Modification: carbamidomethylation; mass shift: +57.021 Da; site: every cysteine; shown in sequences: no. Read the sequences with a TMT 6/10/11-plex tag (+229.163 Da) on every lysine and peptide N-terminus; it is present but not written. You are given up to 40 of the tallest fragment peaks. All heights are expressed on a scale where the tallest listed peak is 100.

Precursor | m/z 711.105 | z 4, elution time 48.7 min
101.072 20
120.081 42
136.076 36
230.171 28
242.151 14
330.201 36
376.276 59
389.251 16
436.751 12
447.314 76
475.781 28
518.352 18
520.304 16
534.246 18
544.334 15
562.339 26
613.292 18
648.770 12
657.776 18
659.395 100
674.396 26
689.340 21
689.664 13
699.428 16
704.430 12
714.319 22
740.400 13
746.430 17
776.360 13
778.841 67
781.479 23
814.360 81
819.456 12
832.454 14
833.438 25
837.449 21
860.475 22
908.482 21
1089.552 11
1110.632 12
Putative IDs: {"DMHYYQSCLEAILQNSPDAK": "99%"}
Mods: only the fixed ones | Molecular formula: C118[13C]8H195N29[15N]2O39S2 | Cleavages seen: 13 of 19 | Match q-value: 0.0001 | Observed mass: 2840.391 Da | Order not shown by the fragments: D1-H3, Y5-Q6, S7-C8, I12-Q14
Ion assignments:
| m/z | ion |
|---|---|
| 376.276 | y1 |
| 447.314 | y2 |
| 562.339 | y3 |
| 659.395 | y4 |
| 330.201 | y4++ |
| 746.430 | y5 |
| 860.475 | y6 |
| 613.292 | b3 |
| 776.360 | b4 |
| 534.246 | b6++ |
| 657.776 | b8++ |
| 714.319 | b9++ |
| 778.841 | b10++ |
| 814.360 | b11++ |
| 544.334 | y3-H2O |
| 648.770 | b8-H2O++ |
| 242.151 | int LQ |
| 101.072 | immonium Q |
| 136.076 | immonium Y |
| 230.171 | cleaved tag |

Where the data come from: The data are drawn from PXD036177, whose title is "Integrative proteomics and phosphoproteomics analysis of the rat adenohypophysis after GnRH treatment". Organism: Rattus norvegicus. Sample conditions: material: adenohypophysis; multiplexed conditions: negative control and GnRH (gonadorelin) treated. Protease used: trypsin. Instrument used: Q Exactive HF. Fragmentation used: HCD.